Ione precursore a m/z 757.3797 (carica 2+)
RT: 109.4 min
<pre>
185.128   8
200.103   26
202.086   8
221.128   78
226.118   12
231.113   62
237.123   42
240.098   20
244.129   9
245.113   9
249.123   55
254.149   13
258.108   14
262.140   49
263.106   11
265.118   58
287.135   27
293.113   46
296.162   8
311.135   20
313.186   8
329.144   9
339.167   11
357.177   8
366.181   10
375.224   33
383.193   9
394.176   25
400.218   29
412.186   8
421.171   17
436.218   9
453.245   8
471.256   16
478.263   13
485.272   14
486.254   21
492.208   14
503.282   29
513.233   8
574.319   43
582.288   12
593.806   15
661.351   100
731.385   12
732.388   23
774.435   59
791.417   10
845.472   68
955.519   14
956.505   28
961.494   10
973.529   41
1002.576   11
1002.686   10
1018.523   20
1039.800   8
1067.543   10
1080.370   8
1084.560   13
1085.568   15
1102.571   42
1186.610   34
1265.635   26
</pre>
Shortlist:
- FTYEQALSAQIDK	99%
Modified residues: none
Elemental formula: C68H104N16O23
Precursor mass error: -0.8 ppm
Bond coverage: 10 of 12
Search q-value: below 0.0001
From protein: Alpha oxoglutarate ferredoxin oxidoreductase, beta subunit (CT0162, Q8KG08)
Observed mass: 1512.745 Da
Peak annotations:
262.14,y2+
375.22,y3+
503.28,y4+
574.32,y5+
661.35,y6+
774.44,y7+
845.47,y8+
973.53,y9+
1102.57,y10+
1265.64,y11+
249.12,b2+
412.19,b3+
244.13,y2-H2O+
245.11,y2-NH3+
485.27,y4-H2O+
486.25,y4-NH3+
955.52,y9-H2O+
956.51,y9-NH3+
478.26,y9-H2O++
1084.56,y10-H2O+
231.11,b2-H2O+
394.18,b3-H2O+
221.13,a2+
185.13,AL internal
200.10,QA internal
237.12,TY-CO internal
240.10,EQ-H2O internal
258.11,EQ internal
265.12,TY internal
287.14,SAQ internal
293.11,YE internal
311.14,EQA-H2O internal
313.19,QAL internal
329.14,EQA internal
357.18,QID internal
400.22,QALS internal
421.17,YEQ internal
492.21,YEQA internal
1085.57,y10-H2O+ iso1

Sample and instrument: In terms of species, the sample is from Chlorobaculum tepidum TLS. Sample conditions: material: whole cell lysate; time: 20 hours post incubation. Digest: trypsin. The method of fragmentation was HCD.